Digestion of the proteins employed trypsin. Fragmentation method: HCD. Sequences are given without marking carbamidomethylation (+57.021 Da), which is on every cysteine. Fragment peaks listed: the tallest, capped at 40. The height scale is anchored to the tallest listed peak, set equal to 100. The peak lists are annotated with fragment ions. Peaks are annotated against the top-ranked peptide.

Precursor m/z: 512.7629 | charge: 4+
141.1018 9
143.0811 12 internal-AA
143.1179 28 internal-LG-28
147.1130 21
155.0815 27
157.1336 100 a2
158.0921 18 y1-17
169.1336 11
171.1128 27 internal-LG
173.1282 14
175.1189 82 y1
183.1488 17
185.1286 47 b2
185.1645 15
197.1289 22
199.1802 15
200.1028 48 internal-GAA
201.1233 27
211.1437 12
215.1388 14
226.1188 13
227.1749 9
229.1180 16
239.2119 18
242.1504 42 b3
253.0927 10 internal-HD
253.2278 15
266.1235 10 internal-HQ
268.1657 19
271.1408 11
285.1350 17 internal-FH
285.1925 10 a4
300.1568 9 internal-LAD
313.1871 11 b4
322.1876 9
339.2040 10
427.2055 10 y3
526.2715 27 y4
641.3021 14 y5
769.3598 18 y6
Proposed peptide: ALGAALAAGLADFHQDVHDR
Reliability: strong, 90%
Not ruled out: none in contention
Elemental formula: C89H138N28O28 | Monoisotopic mass: 2047.0235 Da | Error: -0.5 ppm | Backbone bonds with an ion: 8 of 19 | Neutral mass: 2047.022 Da | Stretches of unproven order: A1-L2, A5-H14, H18-D19